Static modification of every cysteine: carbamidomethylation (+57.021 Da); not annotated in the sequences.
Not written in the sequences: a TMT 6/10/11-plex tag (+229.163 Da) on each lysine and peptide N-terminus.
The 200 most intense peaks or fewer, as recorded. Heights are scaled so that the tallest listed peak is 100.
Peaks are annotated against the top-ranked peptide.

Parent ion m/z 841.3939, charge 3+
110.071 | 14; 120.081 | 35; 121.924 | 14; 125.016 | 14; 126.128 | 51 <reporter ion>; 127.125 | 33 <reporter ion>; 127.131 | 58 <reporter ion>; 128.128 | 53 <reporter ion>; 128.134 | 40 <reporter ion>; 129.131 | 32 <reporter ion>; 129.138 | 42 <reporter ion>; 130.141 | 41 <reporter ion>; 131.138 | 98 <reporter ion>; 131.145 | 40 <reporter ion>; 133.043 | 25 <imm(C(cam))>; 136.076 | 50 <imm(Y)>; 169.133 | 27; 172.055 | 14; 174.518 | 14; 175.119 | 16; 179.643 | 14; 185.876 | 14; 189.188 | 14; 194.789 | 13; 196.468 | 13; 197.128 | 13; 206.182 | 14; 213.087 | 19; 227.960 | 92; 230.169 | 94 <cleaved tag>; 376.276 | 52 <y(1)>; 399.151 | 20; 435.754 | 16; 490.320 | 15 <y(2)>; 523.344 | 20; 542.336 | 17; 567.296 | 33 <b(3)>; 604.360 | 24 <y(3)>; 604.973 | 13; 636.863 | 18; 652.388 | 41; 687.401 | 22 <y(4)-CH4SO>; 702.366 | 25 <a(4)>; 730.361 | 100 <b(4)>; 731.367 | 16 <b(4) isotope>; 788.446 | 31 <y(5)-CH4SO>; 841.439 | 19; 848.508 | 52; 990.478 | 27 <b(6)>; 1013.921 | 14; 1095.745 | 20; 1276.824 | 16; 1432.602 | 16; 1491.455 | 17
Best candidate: YSSYPYCYDEITM(+15.99)NNK (90%)
Molecular formula: C106[13C]8H166N22[15N]2O36S2
Calculated monoisotopic mass: 2521.1547 Da
Precursor mass error: +2.0 ppm
Bonds covered: 6 of 15
Order taken from the database: Y1-S3, P5-Y6, C7-M13

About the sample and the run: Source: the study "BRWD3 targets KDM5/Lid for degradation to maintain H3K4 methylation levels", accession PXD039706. The sample was obtained from Drosophila melanogaster. The sample: material: embryos; time: 18-24 h after egg laying; extract: anti-HA immunoprecipitation; mixed conditions: BRWD3-HA IP and Oregon-R control IP, 3 replicates each. The protease here was trypsin. Precursors were fragmented using HCD; instrument: Orbitrap Fusion.